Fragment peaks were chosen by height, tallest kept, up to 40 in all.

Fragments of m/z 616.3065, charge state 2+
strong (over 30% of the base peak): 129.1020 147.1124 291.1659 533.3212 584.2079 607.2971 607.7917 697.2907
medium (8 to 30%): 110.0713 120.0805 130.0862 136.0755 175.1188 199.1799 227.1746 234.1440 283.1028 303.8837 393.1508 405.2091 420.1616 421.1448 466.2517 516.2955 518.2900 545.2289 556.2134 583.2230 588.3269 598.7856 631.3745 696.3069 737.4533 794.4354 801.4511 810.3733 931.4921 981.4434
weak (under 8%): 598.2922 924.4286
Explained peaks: 147.1124 -> y1+, 234.1440 -> y2+, 291.1659 -> y3+, 405.2091 -> y4+, 518.2900 -> y5+, 631.3745 -> y6+, 794.4354 -> y7+, 931.4921 -> y8+, 466.2517 -> y8++, 129.1020 -> y1-H2O+, 130.0862 -> y1-NH3+, 283.1028 -> b3-H2O+, 420.1616 -> b4-H2O+, 421.1448 -> b4-NH3+, 583.2230 -> b5-H2O+, 584.2079 -> b5-NH3+, 696.3069 -> b6-H2O+, 697.2907 -> b6-NH3+, 810.3733 -> b7-NH3+, 924.4286 -> b8-NH3+, 981.4434 -> b9-NH3+, 607.2971 -> precursor-H2O++, 607.7917 -> precursor-NH3++, 199.1799 -> IL-CO internal, 227.1746 -> IL internal, 110.0713 -> immonium H, 136.0755 -> immonium Y
Best match: QGDHYILNGSK
Match probability: 99%
Mods: none | Formula: C53H82N16O18 | Precursor mass error: -0.7 ppm | Cleavages seen: 8 of 10 | From protein: Isobutyryl-CoA dehydrogenase, mitochondrial (ACAD8, Q9UKU7) | Measured neutral mass: 1230.598 Da

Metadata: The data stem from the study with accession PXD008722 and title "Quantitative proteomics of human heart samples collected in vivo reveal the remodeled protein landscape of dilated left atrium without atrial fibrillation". Organism of origin: Homo sapiens. Sample details: material: right atrium biopsy; clinical group: mitral valve regurgitation; fraction: 12. The protein sample was treated with trypsin for digestion. Instrument: Q Exactive; fragmentation: HCD.